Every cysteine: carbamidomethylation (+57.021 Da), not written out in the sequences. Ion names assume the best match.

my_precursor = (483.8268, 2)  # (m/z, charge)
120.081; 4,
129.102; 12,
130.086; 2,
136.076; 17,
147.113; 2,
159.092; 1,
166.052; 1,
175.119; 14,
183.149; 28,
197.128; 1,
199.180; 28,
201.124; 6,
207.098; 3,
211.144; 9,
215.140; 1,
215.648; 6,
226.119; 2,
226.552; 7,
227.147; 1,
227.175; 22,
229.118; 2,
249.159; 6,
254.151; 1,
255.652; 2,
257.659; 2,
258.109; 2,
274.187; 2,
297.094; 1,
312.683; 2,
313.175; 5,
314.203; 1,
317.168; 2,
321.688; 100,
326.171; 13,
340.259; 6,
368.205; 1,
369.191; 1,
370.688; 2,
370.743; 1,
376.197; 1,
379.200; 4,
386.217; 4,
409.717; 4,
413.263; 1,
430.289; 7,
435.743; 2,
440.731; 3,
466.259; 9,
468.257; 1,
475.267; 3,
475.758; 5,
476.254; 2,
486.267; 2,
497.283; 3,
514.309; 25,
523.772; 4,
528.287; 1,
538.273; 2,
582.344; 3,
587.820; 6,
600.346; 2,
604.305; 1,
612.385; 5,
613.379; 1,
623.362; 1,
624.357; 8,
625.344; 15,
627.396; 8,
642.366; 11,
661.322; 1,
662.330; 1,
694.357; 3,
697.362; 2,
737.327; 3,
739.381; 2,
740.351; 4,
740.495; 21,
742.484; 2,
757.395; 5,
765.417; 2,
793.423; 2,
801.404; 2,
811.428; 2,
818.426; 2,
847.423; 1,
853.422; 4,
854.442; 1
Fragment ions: 147.11 y1 +K | 514.31 y4 +PNR | 257.66 y4^2 | 627.40 y5 +I | 314.20 y5^2 | 370.74 y6^2 +L | 227.18 b2 +LI | 340.26 b3 +L | 129.10 y1-18 | 130.09 y1-17 | 497.28 y4-17 | 199.18 a2
Call: LILIPNRK - 0.85
Elemental formula: C45H83N13O10
Calculated monoisotopic mass: 965.6386 Da
Mass error: +0.5 ppm
Share of listed intensity explained: 22%
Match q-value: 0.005
Protein: Small-conductance mechanosensitive channel (Ferpe_1522, H9UDJ7)
Protein positions: 140-147

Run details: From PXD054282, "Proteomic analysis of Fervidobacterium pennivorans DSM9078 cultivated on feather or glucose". Sample from Fervidobacterium pennivorans DSM 9078. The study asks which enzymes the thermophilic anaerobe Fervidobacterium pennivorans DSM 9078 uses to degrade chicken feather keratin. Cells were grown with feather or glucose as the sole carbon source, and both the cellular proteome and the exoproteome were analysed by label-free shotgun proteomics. Sample details: strain: DSM 9078; genome: CP003260. Proteins were digested with trypsin. MS used: Orbitrap Exploris 480.